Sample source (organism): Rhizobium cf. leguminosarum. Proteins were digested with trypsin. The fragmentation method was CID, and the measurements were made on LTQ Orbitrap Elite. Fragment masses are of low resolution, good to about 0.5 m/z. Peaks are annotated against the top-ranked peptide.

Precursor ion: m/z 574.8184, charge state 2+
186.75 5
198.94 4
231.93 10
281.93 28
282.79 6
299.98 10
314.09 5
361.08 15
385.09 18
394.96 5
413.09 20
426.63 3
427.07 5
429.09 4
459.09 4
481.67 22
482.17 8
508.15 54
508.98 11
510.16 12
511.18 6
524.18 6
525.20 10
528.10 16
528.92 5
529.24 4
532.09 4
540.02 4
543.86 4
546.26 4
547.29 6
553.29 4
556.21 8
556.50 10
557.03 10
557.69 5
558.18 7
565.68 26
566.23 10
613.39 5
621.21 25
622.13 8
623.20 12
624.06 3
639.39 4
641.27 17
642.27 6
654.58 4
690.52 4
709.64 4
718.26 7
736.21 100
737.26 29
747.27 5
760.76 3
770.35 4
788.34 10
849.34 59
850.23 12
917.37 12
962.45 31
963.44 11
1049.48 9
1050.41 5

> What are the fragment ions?
ion	m/z
y2	231.93
y3	361.08
y4	508.15
y5	621.21
y6	736.21
y7	849.34
y8	962.45
y8^2	481.67
y9	1049.48
y9^2	525.20
b3	299.98
b4	413.09
b5	528.10
b6	641.27
b7	788.34
b8	917.37
y6-H2O	718.26
b3-H2O	281.93
b5-H2O	510.16
b6-H2O	623.20
b7-H2O	770.35
a4	385.09
parent-H2O^2	565.68
y4 13C	508.98
b5 13C	528.92
y5 13C	622.13
b6-H2O 13C	624.06
b6 13C	642.27
y6 13C	737.26
y7 13C	850.23
y8 13C	963.44
y9 13C	1050.41

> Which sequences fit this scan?
  VSLLDLFEGR	almost certain, 99%

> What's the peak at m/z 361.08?
At m/z 361.08 the ion is y3, which denotes the last 3 residues (EGR), charge 1+.

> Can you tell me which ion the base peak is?
Identity of m/z 736.21: y6 - the last 6 residues (DLFEGR), charge 1+.